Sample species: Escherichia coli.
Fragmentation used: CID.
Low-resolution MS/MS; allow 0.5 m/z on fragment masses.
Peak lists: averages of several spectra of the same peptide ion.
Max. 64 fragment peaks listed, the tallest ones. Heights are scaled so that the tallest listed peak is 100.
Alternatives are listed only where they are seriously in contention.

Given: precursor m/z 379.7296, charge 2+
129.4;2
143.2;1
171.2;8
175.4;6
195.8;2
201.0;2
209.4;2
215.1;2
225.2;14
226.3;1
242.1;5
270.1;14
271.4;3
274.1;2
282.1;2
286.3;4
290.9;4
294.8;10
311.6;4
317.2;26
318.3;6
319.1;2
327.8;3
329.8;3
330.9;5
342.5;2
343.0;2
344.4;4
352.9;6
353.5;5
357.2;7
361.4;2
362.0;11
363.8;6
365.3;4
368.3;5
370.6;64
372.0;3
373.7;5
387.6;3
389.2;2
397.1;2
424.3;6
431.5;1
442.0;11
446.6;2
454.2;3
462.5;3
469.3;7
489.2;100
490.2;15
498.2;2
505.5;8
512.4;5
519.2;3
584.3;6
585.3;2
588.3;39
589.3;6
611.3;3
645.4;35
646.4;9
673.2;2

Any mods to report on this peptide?
No, none.

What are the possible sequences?
1) IGVTAAAR (very likely, 95%)

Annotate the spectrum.
171.2	b2
242.1	a3
270.1	b3
294.8	y6 2+
317.2	y3
370.6	parent-H2O 2+
424.3	b5-H2O
489.2	y5
490.2	y5 M+1
584.3	b7
585.3	b7 M+1
588.3	y6
589.3	y6 M+1
645.4	y7
646.4	y7 M+1